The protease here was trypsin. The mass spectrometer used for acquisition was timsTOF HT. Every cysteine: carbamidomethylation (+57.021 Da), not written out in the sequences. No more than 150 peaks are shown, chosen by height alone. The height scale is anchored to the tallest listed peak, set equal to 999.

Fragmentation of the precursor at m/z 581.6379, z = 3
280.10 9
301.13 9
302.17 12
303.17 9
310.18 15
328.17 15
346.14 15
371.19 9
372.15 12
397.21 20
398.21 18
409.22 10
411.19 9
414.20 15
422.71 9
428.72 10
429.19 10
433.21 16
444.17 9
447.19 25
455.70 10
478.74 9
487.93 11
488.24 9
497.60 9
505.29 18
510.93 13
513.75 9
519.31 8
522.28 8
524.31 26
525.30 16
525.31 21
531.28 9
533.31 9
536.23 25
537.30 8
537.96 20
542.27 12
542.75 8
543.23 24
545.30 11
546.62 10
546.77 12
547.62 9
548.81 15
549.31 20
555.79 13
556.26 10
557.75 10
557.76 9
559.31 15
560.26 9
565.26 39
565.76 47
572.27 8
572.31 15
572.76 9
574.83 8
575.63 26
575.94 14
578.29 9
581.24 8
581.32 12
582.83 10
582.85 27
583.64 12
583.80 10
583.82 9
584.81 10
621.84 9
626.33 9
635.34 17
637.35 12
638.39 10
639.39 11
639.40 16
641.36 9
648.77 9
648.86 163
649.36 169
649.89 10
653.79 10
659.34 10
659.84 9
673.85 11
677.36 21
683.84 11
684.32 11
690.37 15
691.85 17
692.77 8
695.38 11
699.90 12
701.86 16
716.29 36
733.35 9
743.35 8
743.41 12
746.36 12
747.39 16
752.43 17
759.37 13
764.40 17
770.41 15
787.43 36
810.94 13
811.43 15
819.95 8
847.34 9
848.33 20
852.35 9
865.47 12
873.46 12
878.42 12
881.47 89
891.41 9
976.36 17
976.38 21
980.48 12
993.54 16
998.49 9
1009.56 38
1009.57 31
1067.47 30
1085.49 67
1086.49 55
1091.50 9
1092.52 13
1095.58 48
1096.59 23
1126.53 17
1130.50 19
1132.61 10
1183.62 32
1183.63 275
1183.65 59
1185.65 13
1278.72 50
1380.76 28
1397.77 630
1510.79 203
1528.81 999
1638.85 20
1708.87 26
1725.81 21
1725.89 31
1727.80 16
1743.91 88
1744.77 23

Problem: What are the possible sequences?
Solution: DVMTISSKENLKSYK, firm

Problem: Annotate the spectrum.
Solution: 310.18: y2 | 397.21: y3 | 525.30: y4 | 638.39: y5 | 752.43: y6 | 881.47: y7 | 1009.57: y8 | 505.29: y8++ | 548.81: y9++ | 1183.63: y10 | 648.86: y11++ | 1397.77: y12 | 1528.81: y13 | 346.14: b3 | 447.19: b4 | 673.85: b12++ | 583.80: y10-NH3++ | 1278.72: y11-H2O | 1380.76: y12-NH3 | 690.37: y12-H2O++ | 1510.79: y13-H2O | 429.19: b4-H2O | 542.27: b5-H2O | 422.71: b8-H2O++ | 575.63: parent-H2O+++ | 302.17: internal TIS | 433.21: internal MTIS | 549.31: y9++ iso1 | 649.36: y11++ iso1

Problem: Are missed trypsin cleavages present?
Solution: 2, namely after K8 and K12.

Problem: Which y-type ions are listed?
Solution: y2, y3, y4, y5, y6, y7, y8, y9, y10, y11, y12 and y13.